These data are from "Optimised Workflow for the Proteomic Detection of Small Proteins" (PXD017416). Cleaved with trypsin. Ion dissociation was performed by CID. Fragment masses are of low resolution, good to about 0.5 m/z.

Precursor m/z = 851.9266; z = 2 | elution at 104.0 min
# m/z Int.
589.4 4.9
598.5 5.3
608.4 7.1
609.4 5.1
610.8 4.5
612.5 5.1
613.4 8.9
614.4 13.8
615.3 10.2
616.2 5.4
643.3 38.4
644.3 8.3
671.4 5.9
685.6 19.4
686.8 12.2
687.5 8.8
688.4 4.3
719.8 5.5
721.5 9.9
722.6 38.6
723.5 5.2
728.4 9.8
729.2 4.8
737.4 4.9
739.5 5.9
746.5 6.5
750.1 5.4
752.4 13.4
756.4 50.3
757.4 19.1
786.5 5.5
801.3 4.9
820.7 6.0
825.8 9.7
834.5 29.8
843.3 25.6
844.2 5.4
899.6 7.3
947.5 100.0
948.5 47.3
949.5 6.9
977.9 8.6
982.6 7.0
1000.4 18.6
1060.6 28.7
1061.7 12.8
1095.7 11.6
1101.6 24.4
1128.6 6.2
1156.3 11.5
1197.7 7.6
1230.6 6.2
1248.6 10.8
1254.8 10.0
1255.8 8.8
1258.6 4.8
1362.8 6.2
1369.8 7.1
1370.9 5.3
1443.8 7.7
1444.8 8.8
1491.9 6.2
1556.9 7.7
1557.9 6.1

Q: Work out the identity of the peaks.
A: 608.4 (y5+), 721.5 (y6+ +I), 947.5 (y8+ +PE), 1060.6 (y9+ +L), 1197.7 (y10+ +H), 1254.8 (y11+ +G), 1369.8 (y12+ +D), 685.6 (y12++), 750.1 (y13++ +E), 643.3 (b5+), 756.4 (b6+ +L), 1258.6 (b10+), 1443.8 (b12+ +NA), 722.6 (b12++), 1556.9 (b13+ +I), 728.4 (a6+), 1230.6 (a10+), 843.3 (precursor-H2O++), 644.3 (b5+ iso1), 757.4 (b6+ iso1), 948.5 (y8+ iso1), 1061.7 (y9+ iso1), 1255.8 (y11+ iso1), 1370.9 (y12+ iso1), 1557.9 (b13+ iso1)

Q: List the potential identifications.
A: [Carbamidomethyl]-FEDGHLPEIYNAIK (confidence 0.85)

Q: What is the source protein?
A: ATP synthase subunit beta (atpD, P37809), residues 18 to 31.

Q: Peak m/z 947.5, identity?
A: The peak at m/z 947.5 is y8+: the last 8 residues (PEIYNAIK), charge 1+.

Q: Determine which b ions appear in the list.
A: b5, b6, b10, b12 and b13.

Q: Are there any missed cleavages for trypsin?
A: Missed sites: 0.